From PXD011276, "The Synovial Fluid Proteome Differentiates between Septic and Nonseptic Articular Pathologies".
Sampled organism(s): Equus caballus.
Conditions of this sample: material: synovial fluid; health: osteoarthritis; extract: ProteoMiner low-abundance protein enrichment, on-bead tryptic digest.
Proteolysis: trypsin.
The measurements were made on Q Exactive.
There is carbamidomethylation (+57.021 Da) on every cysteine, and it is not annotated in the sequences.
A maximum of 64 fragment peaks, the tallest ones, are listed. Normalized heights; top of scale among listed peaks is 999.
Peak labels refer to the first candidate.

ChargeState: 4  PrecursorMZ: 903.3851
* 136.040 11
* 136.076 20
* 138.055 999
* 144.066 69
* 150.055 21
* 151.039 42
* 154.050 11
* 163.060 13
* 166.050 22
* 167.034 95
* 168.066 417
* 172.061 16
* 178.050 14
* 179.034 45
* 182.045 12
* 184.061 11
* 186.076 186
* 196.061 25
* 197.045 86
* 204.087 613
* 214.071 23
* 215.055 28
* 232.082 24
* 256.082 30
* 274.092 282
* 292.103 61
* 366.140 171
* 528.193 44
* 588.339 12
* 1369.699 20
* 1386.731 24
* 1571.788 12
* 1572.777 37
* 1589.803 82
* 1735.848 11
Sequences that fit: no peptide assigned
Observed mass: 3609.511 Da